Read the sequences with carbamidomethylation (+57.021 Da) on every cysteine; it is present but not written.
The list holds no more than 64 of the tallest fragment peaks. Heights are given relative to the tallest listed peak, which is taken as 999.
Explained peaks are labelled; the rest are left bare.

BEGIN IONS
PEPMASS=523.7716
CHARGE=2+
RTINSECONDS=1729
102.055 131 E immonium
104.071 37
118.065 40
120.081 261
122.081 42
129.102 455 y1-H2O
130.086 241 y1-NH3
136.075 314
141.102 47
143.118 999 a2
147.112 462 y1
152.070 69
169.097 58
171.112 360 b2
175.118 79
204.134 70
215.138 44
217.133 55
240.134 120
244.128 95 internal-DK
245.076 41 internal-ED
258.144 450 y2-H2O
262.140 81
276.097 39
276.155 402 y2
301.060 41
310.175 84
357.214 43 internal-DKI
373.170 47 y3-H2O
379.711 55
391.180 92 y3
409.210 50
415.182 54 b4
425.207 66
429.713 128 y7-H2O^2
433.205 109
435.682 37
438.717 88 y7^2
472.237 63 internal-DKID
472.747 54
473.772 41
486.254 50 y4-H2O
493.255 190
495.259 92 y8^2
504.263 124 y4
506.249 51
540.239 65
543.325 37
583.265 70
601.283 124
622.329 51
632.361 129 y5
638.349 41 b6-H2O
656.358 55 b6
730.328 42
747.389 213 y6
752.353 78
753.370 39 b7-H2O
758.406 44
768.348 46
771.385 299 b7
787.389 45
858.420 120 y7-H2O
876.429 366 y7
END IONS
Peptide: GLEDKIDEK
Estimated confidence: firm, 99%
PTMs: none
Formula: C44H75N11O18
Calculated monoisotopic mass: 1045.5292 Da
Matched intensity: 67%
Cleavages seen: 8 of 8
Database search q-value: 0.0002
Measured neutral mass: 1045.529 Da

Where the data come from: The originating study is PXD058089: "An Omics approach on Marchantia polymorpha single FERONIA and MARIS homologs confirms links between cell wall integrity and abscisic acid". Sample species: Marchantia polymorpha. Conditions of this sample: run type: fraction series; material: thallus with rhizoids; pooled conditions: Tak-1, Tak-2, Mpfer-1, Mpmri-1; extract: strong cation exchange fractionation; fraction: SCX fraction 6. Digested with trypsin. Spectra from Q Exactive Plus, fragmentation method HCD.